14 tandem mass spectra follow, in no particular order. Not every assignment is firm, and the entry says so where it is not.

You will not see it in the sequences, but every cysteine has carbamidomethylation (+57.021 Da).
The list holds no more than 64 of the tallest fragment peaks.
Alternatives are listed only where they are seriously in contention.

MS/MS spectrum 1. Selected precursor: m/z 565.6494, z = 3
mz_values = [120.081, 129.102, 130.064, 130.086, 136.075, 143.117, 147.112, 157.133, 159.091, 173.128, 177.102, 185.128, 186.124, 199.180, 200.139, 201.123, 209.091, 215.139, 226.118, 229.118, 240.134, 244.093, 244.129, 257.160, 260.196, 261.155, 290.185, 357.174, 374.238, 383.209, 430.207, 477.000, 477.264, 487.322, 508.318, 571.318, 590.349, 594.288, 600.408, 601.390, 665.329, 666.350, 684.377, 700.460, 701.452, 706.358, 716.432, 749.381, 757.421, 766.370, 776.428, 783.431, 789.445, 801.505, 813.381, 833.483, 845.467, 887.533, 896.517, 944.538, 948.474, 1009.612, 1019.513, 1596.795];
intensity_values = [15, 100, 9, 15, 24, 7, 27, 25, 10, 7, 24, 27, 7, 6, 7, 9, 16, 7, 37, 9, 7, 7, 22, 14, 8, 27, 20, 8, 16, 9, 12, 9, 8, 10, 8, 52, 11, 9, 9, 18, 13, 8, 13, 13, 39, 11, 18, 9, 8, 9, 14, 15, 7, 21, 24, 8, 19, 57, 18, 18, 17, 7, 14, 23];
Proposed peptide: KTSYNATQTVEIVLK
ID confidence: fairly confident
Next best: nothing close
Chemical formula: C75H127N19O25 | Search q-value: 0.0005 | Order taken from the database: K1-N5, E11-V13
Assignments: 147.112 is y1, 260.196 is y2, 601.390 is y5, 700.460 is y6, 801.505 is y7, 594.288 is b5, 665.329 is b6, 766.370 is b7, 129.102 is y1-H2O, 130.086 is y1-NH3, 136.075 is immonium Y

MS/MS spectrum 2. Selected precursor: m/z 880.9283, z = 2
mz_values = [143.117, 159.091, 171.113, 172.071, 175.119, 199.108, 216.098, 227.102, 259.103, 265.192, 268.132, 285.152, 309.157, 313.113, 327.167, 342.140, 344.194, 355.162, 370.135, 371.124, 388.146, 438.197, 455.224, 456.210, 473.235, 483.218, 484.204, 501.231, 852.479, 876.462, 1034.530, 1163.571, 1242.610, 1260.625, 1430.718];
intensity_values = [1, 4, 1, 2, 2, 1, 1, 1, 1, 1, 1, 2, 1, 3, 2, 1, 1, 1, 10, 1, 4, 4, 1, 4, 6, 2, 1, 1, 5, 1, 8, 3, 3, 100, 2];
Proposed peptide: ESNGLPEGTYYYIVR
ID confidence: confident
Next best: nothing close
Chemical formula: C80H117N19O26 | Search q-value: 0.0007 | Order taken from the database: E1-N3, G8-T9, Y10-V14
Assignments: 175.119 is y1, 876.462 is y6, 1034.530 is y8, 1163.571 is y9, 1260.625 is y10, 1430.718 is y12, 388.146 is b4, 501.231 is b5, 1242.610 is y10-H2O, 313.113 is b3-H2O, 370.135 is b4-H2O, 371.124 is b4-NH3, 483.218 is b5-H2O, 484.204 is b5-NH3, 473.235 is a5, 143.117 is internal-GL-CO, 171.113 is internal-GL, 172.071 is internal-NG, 199.108 is internal-PE-CO, 227.102 is internal-PE, 259.103 is internal-SNG

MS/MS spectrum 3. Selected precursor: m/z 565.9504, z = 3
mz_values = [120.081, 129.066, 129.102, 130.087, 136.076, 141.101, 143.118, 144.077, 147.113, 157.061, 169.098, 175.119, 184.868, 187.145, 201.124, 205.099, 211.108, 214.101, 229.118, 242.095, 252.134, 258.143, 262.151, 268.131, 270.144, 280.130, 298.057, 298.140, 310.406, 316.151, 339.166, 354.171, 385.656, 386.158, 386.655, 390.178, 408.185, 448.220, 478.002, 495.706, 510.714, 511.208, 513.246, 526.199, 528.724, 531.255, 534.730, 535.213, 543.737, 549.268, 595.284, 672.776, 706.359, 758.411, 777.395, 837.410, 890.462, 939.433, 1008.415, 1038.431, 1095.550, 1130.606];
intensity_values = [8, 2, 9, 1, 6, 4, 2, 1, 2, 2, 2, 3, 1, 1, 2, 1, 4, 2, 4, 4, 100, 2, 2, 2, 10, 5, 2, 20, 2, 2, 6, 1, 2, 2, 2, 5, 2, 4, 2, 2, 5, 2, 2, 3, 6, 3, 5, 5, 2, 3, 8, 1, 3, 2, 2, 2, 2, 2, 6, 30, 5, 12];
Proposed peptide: EKGNLVM[Oxidation]AEIFGESR
ID confidence: fairly confident
Next best: nothing close
Chemical formula: C72H118N20O25S | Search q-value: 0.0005 | Order taken from the database: E1-K2, G3-A8, E9-I10, G12-E13
Assignments: 175.119 is y1, 262.151 is y2, 448.220 is y4, 595.284 is y5, 837.410 is y7, 258.143 is b2, 120.081 is immonium F

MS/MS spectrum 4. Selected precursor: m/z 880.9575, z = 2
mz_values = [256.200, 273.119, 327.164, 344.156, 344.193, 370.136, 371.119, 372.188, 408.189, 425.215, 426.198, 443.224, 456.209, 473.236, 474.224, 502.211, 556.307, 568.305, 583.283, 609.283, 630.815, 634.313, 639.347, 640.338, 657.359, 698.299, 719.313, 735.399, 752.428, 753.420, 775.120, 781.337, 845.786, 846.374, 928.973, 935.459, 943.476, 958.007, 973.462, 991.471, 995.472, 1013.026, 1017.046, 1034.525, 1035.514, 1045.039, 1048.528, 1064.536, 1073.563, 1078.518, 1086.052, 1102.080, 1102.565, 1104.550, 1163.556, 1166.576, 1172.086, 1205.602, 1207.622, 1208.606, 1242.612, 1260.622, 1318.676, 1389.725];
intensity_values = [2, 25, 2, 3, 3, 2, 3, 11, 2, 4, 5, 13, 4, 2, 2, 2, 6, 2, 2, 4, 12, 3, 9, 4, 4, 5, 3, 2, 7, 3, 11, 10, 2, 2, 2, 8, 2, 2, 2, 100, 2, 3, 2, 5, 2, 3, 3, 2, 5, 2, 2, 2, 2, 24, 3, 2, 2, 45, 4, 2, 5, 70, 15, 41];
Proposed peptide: SNAVAITLPIGDEADFK
ID confidence: confident
Next best: nothing close
Chemical formula: C78H125N19O27 | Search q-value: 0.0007 | Order taken from the database: S1-A3, P9-I10, G11-D12, E13-K17
Assignments: 609.283 is y5, 781.337 is y7, 991.471 is y9, 1104.550 is y10, 1205.602 is y11, 1318.676 is y12, 1389.725 is y13, 273.119 is b3, 372.188 is b4, 443.224 is b5, 556.307 is b6, 657.359 is b7, 973.462 is y9-H2O, 425.215 is b5-H2O, 426.198 is b5-NH3, 639.347 is b7-H2O, 752.428 is b8-H2O, 753.420 is b8-NH3, 344.193 is a4

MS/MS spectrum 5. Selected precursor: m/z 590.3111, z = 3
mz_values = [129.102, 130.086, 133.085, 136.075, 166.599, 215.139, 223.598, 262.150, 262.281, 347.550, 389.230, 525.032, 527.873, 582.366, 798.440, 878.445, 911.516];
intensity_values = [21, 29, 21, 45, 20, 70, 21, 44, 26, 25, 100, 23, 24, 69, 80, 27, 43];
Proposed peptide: LTYYM[Oxidation]GLLESPIAGPK
ID confidence: fairly confident
Next best: nothing close
Chemical formula: C82H129N17O24S | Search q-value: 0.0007 | Order taken from the database: L1-T2, Y3-L7, E9-S10, P11-K16
Assignments: 582.366 is y6, 798.440 is y8, 911.516 is y9, 215.139 is b2, 129.102 is y1-H2O, 130.086 is y1-NH3, 136.075 is immonium Y

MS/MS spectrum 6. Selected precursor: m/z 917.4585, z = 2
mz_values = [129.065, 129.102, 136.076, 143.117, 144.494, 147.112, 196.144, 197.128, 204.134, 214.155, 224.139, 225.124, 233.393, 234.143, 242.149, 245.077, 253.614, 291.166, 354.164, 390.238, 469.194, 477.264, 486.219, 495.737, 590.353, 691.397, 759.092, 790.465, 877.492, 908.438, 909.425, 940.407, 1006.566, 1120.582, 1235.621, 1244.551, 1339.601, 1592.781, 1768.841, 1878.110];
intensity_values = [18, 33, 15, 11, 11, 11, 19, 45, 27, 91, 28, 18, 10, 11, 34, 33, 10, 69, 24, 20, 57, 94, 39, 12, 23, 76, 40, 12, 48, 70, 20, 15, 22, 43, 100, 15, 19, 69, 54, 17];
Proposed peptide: QIEDIDNESVTISVSGK
ID confidence: confident
Next best: nothing close
Chemical formula: C76H128N20O32 | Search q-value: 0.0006 | Order taken from the database: Q1-I2, E3-D4, N7-E8
Assignments: 147.112 is y1, 204.134 is y2, 291.166 is y3, 390.238 is y4, 477.264 is y5, 590.353 is y6, 691.397 is y7, 790.465 is y8, 877.492 is y9, 1120.582 is y11, 1235.621 is y12, 1592.781 is y15, 242.149 is b2, 486.219 is b4, 1244.551 is b11, 129.102 is y1-H2O, 224.139 is b2-H2O, 225.124 is b2-NH3, 354.164 is b3-NH3, 469.194 is b4-NH3, 214.155 is a2, 908.438 is prec-H2O^2+, 245.077 is internal-ED

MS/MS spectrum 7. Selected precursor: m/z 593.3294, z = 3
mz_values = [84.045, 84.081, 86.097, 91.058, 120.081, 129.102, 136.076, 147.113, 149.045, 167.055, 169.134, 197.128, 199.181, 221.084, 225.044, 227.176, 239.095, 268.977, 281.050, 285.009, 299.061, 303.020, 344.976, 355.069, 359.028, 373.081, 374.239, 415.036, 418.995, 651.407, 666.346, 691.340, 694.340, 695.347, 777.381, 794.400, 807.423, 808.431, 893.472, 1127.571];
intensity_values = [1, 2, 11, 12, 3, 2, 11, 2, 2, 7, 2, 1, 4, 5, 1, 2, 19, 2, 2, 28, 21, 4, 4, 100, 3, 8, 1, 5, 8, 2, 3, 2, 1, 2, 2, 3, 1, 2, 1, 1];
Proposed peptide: LILDPVYAVQYEAGVK
ID confidence: fairly confident
Next best: nothing close
Chemical formula: C84H132N18O24 | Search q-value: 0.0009 | Order taken from the database: L3-V6, Y7-A8, Y11-E12, A13-V15
Assignments: 147.113 is y1, 374.239 is y4, 666.346 is y6, 794.400 is y7, 893.472 is y8, 1127.571 is y10, 227.176 is b2, 651.407 is b6, 129.102 is y1-H2O, 777.381 is y7-NH3, 199.181 is a2, 84.045 is immonium E-H2O, 84.081 is immonium K-NH3, 86.097 is immonium L/I, 136.076 is immonium Y

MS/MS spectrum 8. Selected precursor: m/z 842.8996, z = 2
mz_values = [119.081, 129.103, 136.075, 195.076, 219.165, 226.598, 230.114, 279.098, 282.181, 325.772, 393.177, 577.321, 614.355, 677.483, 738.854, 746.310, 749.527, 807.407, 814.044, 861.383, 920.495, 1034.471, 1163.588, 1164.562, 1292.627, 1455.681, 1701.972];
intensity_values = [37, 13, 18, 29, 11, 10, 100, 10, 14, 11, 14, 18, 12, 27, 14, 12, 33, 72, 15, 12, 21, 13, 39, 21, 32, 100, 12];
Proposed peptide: TQYEDQITETSIEK
ID confidence: fairly confident
Next best: nothing close
Chemical formula: C71H113N17O30 | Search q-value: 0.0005 | Order taken from the database: T1-Q2, D5-Q6, T8-E9, T10-K14
Assignments: 577.321 is y5, 807.407 is y7, 920.495 is y8, 1163.588 is y10, 1292.627 is y11, 1455.681 is y12, 230.114 is b2, 393.177 is b3, 129.103 is y1-H2O, 136.075 is immonium Y

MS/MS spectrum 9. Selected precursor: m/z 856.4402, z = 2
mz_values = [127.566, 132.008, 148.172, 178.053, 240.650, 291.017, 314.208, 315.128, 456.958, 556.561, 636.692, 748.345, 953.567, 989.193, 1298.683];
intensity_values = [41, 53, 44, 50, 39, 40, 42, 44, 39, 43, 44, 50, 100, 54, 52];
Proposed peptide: ANEVTEDPPKIEELK
ID confidence: tentative
Next best: nothing close
Assignments: 953.567 is y8, 1298.683 is y11, 315.128 is b3

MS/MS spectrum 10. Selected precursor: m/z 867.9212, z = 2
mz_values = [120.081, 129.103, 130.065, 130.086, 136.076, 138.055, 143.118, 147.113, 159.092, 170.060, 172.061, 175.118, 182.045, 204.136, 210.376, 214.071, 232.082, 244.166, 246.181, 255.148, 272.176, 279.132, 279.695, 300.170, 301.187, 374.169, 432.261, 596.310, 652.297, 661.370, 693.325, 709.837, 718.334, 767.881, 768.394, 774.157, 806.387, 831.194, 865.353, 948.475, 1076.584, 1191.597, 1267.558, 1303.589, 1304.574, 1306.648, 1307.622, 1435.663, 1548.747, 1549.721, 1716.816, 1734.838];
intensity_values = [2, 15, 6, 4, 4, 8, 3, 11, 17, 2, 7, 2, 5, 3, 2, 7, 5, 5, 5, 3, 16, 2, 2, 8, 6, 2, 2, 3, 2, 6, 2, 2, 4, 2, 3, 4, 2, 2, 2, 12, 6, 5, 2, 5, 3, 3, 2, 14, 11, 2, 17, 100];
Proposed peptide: WLEDDKSAETGAWVK
ID confidence: confident
Next best: nothing close
Chemical formula: C78H115N19O26 | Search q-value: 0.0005 | Order taken from the database: S7-E9, T10-A12
Assignments: 147.113 is y1, 246.181 is y2, 432.261 is y3, 661.370 is y6, 948.475 is y9, 1076.584 is y10, 1191.597 is y11, 596.310 is y11^2+, 1306.648 is y12, 1435.663 is y13, 718.334 is y13^2+, 1548.747 is y14, 300.170 is b2, 1303.589 is b12, 652.297 is b12^2+, 129.103 is y1-H2O, 130.086 is y1-NH3, 709.837 is y13-NH3^2+, 272.176 is a2, 1734.838 is prec, 159.092 is immonium W

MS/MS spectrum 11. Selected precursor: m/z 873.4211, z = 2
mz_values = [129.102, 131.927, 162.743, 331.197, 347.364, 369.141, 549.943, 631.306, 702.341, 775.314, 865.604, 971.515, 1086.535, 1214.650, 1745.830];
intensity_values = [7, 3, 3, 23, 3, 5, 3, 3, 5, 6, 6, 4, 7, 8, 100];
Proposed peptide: [Gln->pyro-Glu]-QAEGYKDVVAAAGGDPSK
ID confidence: fairly confident
Next best: nothing close
Chemical formula: C75H116N20O28 | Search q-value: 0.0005 | Order taken from the database: Q1-G4, V8-A10, A12-D15, P16-K18
Assignments: 331.197 is y3, 631.306 is y7, 702.341 is y8, 971.515 is y11, 1086.535 is y12, 1214.650 is y13, 369.141 is b4, 775.314 is b7, 129.102 is y1-H2O, 1745.830 is prec

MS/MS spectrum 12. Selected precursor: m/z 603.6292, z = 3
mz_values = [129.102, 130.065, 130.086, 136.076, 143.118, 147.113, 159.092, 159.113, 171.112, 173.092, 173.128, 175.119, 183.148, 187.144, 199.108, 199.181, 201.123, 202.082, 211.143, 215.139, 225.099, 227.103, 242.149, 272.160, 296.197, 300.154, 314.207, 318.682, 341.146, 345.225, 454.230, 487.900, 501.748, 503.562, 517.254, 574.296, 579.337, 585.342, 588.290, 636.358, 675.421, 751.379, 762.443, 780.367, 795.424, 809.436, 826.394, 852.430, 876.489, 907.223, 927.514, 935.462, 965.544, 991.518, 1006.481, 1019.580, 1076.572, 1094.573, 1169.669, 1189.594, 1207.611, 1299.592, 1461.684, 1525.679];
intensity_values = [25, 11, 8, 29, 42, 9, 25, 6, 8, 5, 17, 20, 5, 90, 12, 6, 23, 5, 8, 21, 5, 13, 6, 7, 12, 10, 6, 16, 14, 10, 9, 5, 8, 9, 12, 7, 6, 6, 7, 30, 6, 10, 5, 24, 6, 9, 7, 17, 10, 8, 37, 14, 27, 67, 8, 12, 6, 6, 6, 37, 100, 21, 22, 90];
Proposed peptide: LGIPENWM[Oxidation]TDGPHGIR
ID confidence: confident
Next best: nothing close
Chemical formula: C79H121N23O24S | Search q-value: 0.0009 | Order taken from the database: L1-G2, P4-E5, N6-M8, P12-H13, G14-I15
Assignments: 175.119 is y1, 345.225 is y3, 579.337 is y5, 636.358 is y6, 318.682 is y6^2+, 751.379 is y7, 852.430 is y8, 1299.592 is y11, 1525.679 is y13, 171.112 is b2, 1461.684 is y13-CH4SO, 143.118 is a2, 341.146 is internal-PEN, 454.230 is internal-IPEN, 159.092 is immonium W

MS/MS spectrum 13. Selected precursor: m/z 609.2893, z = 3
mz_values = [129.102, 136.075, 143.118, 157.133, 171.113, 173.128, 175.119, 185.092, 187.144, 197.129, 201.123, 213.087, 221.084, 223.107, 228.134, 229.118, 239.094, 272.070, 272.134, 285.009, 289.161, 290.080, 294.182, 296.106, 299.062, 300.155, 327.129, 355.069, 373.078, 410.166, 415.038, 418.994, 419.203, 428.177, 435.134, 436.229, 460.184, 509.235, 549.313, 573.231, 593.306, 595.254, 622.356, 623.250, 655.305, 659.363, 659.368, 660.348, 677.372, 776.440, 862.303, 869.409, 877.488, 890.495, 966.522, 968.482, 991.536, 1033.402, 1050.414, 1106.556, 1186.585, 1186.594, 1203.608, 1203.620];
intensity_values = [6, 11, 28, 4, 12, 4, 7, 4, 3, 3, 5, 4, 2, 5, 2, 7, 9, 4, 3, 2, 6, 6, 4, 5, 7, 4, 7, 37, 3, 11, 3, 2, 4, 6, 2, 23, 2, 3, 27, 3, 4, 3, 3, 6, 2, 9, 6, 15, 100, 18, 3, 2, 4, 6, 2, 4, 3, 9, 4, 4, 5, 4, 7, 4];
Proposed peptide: GIECYPDNTVQIFNR
ID confidence: confident
Next best: nothing close
Chemical formula: C79H120N22O26S | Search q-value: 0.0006 | Order taken from the database: G1-I2
Assignments: 175.119 is y1, 289.161 is y2, 436.229 is y3, 549.313 is y4, 677.372 is y5, 776.440 is y6, 877.488 is y7, 991.536 is y8, 1106.556 is y9, 1203.608 is y10, 171.113 is b2, 300.155 is b3, 460.184 is b4, 623.250 is b5, 1050.414 is b9, 272.134 is y2-NH3, 419.203 is y3-NH3, 660.348 is y5-NH3, 1186.585 is y10-NH3, 593.306 is y10-H2O^2+, 143.118 is a2, 595.254 is a5, 173.128 is internal-TV-CO, 185.092 is internal-PD-CO, 201.123 is internal-TV, 213.087 is internal-PD, 228.134 is internal-VQ, 272.070 is internal-EC-H2O, 290.080 is internal-EC, 327.129 is internal-PDN, 428.177 is internal-PDNT, 655.305 is internal-PDNTVQ, 136.075 is immonium Y

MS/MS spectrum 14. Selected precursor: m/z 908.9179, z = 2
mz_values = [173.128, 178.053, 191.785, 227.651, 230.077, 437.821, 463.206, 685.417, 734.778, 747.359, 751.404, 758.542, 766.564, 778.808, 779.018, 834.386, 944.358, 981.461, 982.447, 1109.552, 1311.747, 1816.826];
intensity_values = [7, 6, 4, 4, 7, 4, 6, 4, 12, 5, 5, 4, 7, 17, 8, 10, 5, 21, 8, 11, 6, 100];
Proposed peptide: SINDDYKFSQGVQCR
ID confidence: fairly confident
Next best: nothing close
Chemical formula: C76H117N23O27S | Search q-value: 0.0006 | Order taken from the database: S1-Y6, Q10-V12, Q13-R15
Assignments: 463.206 is y3, 747.359 is y6, 834.386 is y7, 981.461 is y8, 1109.552 is y9, 173.128 is a2, 1816.826 is prec

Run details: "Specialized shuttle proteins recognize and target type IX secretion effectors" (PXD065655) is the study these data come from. Material from Flavobacterium johnsoniae was analysed. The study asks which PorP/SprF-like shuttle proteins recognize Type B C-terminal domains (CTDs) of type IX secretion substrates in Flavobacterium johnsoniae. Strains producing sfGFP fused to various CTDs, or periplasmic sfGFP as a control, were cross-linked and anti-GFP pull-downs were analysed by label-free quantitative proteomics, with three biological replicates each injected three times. The proteins were cleaved with trypsin. Measured on Q Exactive Plus. The software merged each recognised isotope cluster into one peak at charge 1.